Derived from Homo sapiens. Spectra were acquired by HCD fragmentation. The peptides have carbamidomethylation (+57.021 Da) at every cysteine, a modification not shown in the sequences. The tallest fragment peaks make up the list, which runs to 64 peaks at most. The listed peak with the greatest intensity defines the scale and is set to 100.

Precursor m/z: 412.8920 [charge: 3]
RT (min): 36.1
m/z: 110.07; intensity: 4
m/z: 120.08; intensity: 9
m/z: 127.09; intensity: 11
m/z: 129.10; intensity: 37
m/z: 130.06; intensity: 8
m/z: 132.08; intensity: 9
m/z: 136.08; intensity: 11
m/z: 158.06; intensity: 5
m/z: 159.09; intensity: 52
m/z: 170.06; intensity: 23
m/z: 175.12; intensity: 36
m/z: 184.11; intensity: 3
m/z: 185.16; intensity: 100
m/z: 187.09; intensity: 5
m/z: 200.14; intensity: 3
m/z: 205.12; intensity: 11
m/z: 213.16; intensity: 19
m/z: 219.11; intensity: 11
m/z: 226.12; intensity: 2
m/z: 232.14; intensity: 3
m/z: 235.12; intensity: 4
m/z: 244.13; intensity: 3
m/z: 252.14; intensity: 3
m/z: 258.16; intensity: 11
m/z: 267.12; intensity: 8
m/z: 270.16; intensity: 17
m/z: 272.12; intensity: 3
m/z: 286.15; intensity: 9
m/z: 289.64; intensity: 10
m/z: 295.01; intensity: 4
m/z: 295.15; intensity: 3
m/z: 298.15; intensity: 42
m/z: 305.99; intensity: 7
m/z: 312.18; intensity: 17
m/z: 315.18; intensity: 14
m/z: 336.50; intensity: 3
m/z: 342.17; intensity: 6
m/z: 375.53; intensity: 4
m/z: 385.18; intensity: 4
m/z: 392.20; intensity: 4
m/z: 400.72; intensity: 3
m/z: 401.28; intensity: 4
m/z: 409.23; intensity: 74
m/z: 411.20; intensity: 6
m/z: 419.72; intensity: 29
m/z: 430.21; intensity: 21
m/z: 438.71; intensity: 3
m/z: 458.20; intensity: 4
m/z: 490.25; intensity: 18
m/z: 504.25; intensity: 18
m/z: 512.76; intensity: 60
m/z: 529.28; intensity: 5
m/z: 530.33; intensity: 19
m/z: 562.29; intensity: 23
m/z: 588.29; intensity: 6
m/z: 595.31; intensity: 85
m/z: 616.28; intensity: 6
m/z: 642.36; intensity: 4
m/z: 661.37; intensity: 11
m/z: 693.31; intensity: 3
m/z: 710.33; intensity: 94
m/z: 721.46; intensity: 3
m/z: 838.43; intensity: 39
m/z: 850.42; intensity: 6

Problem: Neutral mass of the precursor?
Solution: (m/z − 1.00728) × 3 = 1235.654 Da.

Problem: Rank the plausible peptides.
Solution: LVWKDWPHR (confidence 0.99)

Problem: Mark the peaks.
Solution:
- 175.12: y1+ +R
- 312.18: y2+ +H
- 409.23: y3+ +P
- 205.12: y3++
- 595.31: y4+ +W
- 298.15: y4++
- 710.33: y5+ +D
- 838.43: y6+ +K
- 419.72: y6++
- 512.76: y7++ +W
- 342.17: y7+++
- 562.29: y8++ +V
- 213.16: b2+ +LV
- 642.36: b5+ +WKD
- 295.15: y2-NH3+
- 392.20: y3-NH3+
- 289.64: y4-NH3++
- 693.31: y5-NH3+
- 504.25: y7-NH3++
- 185.16: a2+
- 235.12: int PH
- 244.13: int KD
- 258.16: int VW-CO
- 286.15: int VW
- 315.18: int WK
- 430.21: int WKD
- 529.28: int VWKD
- 616.28: int WKDW
- 110.07: H immonium
- 159.09: W immonium